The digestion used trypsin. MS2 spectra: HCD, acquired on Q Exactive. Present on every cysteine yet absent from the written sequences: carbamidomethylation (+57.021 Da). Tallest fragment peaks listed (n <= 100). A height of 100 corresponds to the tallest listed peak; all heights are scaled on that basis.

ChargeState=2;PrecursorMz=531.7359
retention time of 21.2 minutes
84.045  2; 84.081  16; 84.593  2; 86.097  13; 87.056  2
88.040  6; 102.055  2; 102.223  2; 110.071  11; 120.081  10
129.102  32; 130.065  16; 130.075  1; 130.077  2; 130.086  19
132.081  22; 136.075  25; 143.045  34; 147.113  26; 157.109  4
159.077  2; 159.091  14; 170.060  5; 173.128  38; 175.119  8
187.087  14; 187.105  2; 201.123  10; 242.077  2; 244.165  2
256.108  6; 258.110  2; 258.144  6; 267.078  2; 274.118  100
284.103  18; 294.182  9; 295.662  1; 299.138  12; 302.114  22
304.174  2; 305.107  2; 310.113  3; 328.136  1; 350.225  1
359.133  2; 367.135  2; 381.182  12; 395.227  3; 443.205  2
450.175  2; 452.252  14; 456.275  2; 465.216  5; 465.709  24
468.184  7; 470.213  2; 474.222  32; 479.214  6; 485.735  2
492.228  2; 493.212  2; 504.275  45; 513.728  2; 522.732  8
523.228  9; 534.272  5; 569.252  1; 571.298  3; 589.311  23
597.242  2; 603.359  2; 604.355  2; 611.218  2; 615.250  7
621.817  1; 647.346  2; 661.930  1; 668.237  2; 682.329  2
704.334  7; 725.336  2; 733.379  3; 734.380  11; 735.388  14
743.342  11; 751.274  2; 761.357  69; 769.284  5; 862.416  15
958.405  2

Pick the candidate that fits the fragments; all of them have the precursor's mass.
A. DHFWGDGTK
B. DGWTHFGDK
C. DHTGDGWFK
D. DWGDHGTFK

D.

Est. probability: 99%
Ions assigned: 274.118 a2; 761.357 y7; 474.222 y8++; 129.102 y1-H2O; 147.113 y1; 465.709 y8-NH3++; 589.311 y5; 302.114 b2; 130.086 y1-NH3; 284.103 b2-H2O; 84.081 imm(K-NH3); 159.091 imm(W); 452.252 y4; 381.182 y7++; 743.342 y7-H2O; 110.071 imm(H); 120.081 imm(F); 294.182 y2; 523.228 p-NH3++; 522.732 p-H2O++; 704.334 y6; 88.040 a1; 465.216 y8-H2O++; 769.284 b7; 395.227 y3; 310.113 int GDH; 571.298 y5-H2O; 159.077 int GT; 367.135 int GDHG; 751.274 b7-H2O; 443.205 int HGTF; 359.133 b3; 611.218 b5; 668.237 b6